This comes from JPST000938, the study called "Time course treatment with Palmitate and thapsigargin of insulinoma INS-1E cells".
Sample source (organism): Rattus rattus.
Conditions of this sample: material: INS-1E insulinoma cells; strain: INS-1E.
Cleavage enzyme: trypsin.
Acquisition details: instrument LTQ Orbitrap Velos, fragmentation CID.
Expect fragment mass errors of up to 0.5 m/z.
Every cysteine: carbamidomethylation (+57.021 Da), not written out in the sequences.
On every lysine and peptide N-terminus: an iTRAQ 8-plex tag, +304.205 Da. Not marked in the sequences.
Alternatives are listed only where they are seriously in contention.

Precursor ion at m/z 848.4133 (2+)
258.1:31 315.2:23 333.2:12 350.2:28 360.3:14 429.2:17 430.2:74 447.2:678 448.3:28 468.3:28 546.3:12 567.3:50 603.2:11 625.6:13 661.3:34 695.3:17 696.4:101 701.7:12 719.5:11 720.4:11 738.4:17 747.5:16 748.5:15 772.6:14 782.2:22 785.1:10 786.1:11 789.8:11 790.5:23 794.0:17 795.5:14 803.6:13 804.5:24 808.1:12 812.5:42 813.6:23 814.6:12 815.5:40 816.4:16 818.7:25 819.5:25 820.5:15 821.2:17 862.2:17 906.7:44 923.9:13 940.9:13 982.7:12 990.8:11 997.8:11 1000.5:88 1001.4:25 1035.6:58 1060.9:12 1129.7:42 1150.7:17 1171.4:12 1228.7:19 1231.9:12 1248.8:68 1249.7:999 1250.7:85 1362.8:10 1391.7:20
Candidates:
1. YVEPIEDVPCGN, 99%
Mods: only the fixed ones; Chemical formula: C67[13C]7H114N17[15N]O25S; Monoisotopic mass: 1694.8128 Da; Explained intensity: 73%; Bond coverage: 7 of 11; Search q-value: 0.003; Protein: Elongation factor 2 (Eef2, P05197); Position in protein: 457-468; Order not fixed by the main ion series: P4-I5, D7-V8, C10-N12
Peaks accounted for: b8 1249.7, y4 447.2, b3 696.4, y9 1000.5, b8 isotope 1250.7, y4-NH3 430.2, b6 1035.6, b2 567.3, b5 906.7, y10 1129.7, y6 661.3, b1 468.3, y4 isotope 448.3, y3 350.2, y9 isotope 1001.4